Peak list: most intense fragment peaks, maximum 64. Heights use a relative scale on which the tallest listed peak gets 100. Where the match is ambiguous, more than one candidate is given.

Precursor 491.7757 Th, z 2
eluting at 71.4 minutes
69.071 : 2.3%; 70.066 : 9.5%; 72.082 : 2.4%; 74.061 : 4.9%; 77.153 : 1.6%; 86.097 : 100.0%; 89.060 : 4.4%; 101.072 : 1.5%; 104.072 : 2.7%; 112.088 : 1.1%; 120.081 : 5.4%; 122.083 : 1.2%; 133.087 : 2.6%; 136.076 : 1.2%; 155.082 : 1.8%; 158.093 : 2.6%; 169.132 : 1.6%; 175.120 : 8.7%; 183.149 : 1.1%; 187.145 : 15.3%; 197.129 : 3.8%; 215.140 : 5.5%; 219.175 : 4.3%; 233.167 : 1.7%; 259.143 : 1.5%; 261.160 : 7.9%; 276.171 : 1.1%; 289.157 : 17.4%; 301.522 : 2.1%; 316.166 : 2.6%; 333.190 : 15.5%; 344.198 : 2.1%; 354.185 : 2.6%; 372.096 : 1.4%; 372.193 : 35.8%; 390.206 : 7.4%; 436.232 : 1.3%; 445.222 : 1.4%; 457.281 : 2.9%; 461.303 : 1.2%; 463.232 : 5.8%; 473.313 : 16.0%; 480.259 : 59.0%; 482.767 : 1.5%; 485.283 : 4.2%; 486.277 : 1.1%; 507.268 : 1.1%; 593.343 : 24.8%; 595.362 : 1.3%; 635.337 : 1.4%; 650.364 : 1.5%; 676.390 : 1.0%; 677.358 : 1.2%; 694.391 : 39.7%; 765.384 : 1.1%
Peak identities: 175.120 y1 +R, 276.171 y2 +T, 333.190 y3 +G, 480.259 y4 +F, 593.343 y5 +I, 694.391 y6 +T, 289.157 b2 +[Formyl]-FI, 390.206 b3 +T, 650.364 b5 +IF, 158.093 y1-NH3, 259.143 y2-NH3, 316.166 y3-NH3, 463.232 y4-NH3, 676.390 y6-H2O, 677.358 y6-NH3, 372.193 b3-H2O, 485.283 b4-H2O, 261.160 a2, 482.767 p-H2O++, 187.145 IT-CO internal, 197.129 IT-H2O internal, 215.140 IT internal, 74.061 imm T, 86.097 imm L/I, 112.088 imm R-NH3, 120.081 imm F
Sequence: [Formyl]-FITIFGTR
P(correct): 85%
Monoisotopic mass: 981.5284 Da | Error: +8.6 ppm | Intensity explained: 83% | Bond coverage: 6 of 7 | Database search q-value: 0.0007 | Organism: Homo sapiens | Precursor neutral mass: 981.537 Da

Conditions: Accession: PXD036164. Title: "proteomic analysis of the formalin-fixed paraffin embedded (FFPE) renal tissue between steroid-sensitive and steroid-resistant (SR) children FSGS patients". The sample is from Homo sapiens. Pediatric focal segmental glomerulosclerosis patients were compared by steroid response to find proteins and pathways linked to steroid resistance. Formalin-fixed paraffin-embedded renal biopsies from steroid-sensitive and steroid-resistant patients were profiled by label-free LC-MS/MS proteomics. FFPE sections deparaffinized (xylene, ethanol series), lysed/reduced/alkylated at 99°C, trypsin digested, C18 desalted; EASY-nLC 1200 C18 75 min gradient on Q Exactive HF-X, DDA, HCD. Digestion enzyme: trypsin. The data were collected using HCD fragmentation.